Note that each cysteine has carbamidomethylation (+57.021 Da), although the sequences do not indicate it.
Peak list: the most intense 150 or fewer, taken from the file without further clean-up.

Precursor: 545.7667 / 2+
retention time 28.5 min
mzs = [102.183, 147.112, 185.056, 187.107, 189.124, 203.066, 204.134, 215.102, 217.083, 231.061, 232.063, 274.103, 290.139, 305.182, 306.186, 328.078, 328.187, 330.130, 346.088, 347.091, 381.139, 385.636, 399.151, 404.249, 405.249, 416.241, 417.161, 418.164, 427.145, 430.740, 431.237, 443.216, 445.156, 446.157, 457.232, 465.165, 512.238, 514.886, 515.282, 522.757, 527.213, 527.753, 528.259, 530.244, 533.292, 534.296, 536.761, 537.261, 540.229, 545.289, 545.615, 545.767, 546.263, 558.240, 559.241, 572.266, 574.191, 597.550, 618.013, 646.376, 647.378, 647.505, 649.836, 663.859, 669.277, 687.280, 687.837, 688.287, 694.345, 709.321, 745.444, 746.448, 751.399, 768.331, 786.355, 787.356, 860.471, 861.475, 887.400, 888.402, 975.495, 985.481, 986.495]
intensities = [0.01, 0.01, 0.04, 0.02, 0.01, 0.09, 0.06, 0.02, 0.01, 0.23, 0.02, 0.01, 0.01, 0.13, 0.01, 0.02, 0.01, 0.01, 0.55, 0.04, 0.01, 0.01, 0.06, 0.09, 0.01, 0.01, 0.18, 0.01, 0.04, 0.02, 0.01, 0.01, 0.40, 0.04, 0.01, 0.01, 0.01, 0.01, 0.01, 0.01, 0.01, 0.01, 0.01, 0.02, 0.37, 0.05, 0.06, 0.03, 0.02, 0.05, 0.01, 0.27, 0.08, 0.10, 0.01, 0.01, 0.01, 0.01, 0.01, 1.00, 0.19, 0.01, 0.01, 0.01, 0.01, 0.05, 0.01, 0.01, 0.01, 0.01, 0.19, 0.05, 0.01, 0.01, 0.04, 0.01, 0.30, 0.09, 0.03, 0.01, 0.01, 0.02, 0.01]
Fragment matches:
y1: 147.112
y2: 204.134
y3: 305.182
y4: 404.249
y5: 533.292
y6: 646.376
y7: 745.444
y8: 860.471
y8^2: 430.740
y9: 975.495
b2: 231.061
b3: 346.088
b4: 445.156
b5: 558.240
b6: 687.280
b7: 786.355
b8: 887.400
y2-17: 187.107
y5-18: 515.282
b3-18: 328.078
b4-18: 427.145
b5-18: 540.229
b6-18: 669.277
a2: 203.066
a4: 417.161
a5: 530.244
parent-18^2: 536.761
parent^2: 545.767
internal DV: 215.102
internal DVI: 328.187
internal DDV: 330.130
internal DDVI: 443.216
internal DVIE: 457.232
b2 13C: 232.063
y3 13C: 306.186
b3 13C: 347.091
y4 13C: 405.249
a4 13C: 418.164
b4 13C: 446.157
y5 13C: 534.296
parent-18^2 13C: 537.261
b5 13C: 559.241
y6 13C: 647.378
b6 13C: 688.287
y7 13C: 746.448
b7 13C: 787.356
y8 13C: 861.475
b8 13C: 888.402
What it could be:
* DDDVIEVTGK, 0.99
Modifications: none | Chemical formula: C45H75N11O20 | Bonds covered: 9 of 9 | Stretches of unproven order: none

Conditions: Sample conditions: run type: standard. Method used for fragmentation: HCD. Material: synthetic peptides.